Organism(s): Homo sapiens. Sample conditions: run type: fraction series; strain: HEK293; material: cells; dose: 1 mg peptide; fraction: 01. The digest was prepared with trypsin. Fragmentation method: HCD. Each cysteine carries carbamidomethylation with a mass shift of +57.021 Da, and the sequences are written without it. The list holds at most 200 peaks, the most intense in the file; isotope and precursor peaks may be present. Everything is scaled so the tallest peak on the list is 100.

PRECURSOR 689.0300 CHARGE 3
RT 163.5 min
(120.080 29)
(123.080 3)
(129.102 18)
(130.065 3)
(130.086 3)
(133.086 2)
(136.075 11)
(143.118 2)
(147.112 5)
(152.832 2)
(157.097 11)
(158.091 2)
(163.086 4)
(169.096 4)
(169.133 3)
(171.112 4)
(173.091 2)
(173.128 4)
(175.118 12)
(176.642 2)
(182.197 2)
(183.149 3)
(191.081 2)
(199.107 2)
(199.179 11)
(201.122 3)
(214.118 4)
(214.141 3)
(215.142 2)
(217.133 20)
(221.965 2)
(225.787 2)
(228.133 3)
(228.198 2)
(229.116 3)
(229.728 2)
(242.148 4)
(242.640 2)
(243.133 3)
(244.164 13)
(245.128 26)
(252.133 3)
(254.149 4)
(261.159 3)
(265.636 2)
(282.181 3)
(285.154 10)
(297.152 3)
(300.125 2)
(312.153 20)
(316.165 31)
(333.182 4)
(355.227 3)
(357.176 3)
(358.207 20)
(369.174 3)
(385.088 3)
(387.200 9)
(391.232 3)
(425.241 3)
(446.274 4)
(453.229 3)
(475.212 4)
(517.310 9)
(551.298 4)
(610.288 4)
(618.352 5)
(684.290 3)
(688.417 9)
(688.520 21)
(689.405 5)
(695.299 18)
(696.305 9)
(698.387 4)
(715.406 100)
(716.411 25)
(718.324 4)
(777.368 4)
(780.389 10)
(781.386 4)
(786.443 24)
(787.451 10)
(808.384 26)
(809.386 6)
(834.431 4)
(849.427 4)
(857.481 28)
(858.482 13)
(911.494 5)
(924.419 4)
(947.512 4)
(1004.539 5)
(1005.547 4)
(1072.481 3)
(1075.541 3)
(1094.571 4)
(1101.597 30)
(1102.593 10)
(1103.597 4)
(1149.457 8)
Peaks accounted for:
120.080,Imm-F
129.102,a1
136.075,Imm-Y
143.118,int GI-CO
157.097,b1
158.091,y1-NH3
169.096,int AP
171.112,int GI
173.091,int TA
175.118,y1
199.107,int PT
245.128,y2-NH3
254.149,b2
312.153,int PVD
316.165,y3-NH3
333.182,y3
358.207,y7++
387.200,int PFAA
446.274,y4
517.310,y5
551.298,y11++
618.352,y6
695.299,int PVDYYG
696.305,int PVDYYG isotope
698.387,y7-NH3
715.406,y7
716.411,y7 isotope
786.443,y8
787.451,y8 isotope
857.481,y9
858.482,y9 isotope
1004.539,y10
1005.547,y10 isotope
1101.597,y11
1102.593,y11 isotope
1103.597,y11 2nd isotope
Suggested sequence: [+43.0058]-LPVDYYGIPFAAPTALASR, 99%
Elemental formula: C97H145N23O27
Precursor mass error: +0.1 ppm
Protein: Ubiquitin-associated protein 2 (UBAP2, Q5T6F2)
Position in protein: 835-853
Measured neutral mass: 2064.068 Da
Residues whose order the peaks leave open: V3-I8, A17-S18